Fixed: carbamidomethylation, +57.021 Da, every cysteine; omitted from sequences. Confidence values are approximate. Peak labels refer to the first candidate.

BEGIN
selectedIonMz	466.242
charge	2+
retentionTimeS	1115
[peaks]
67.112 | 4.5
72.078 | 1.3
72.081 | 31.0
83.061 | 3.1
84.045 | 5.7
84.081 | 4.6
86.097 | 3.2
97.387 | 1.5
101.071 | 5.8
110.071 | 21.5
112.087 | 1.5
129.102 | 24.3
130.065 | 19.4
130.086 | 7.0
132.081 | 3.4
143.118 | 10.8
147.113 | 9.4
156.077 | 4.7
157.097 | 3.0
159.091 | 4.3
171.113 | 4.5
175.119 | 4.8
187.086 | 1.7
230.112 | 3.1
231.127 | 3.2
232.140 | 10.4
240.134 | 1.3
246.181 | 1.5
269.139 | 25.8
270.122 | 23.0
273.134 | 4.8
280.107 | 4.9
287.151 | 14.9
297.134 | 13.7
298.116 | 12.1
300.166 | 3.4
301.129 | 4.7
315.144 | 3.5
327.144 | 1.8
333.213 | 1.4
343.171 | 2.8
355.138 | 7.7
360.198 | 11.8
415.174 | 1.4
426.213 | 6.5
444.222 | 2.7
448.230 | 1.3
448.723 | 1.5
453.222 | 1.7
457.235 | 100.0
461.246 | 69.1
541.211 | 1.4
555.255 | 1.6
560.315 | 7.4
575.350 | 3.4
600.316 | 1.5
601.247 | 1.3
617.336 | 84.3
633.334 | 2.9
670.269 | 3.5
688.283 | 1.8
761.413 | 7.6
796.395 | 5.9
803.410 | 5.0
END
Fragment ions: 175.12 y1 +R | 232.14 y2 +G | 360.20 y3 +Q | 461.25 y4 +T | 231.13 y4++ | 560.32 y5 +V | 617.34 y6 +G | 803.41 y7 +W | 315.14 b2 +QW | 343.17 y3-NH3 | 444.22 y4-NH3 | 300.17 y6-H2O++ | 297.13 b2-H2O | 298.12 b2-NH3 | 355.14 b3-NH3 | 453.22 b4-H2O | 555.26 b5-NH3 | 101.07 a1 | 287.15 a2 | 457.24 parent-H2O++ | 129.10 internal GV-CO | 157.10 internal GV | 230.11 internal TQ | 72.08 V immonium | 84.05 Q-NH3 immonium | 112.09 R-NH3 immonium | 159.09 W immonium
Peptide call: QWGVTQGR (confidence 0.99)
Matched intensity: 68%
Bond coverage: 7 of 7
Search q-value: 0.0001
Precursor neutral mass: 930.469 Da
Order taken from the database: none

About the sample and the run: The sample was sourced from Nezara viridula. The sample: material: salivary glands; sex and stage: mature female; extract: soluble protein extract, trypsin digest. Digestion of the proteins employed trypsin. MS/MS acquired on Q Exactive Plus.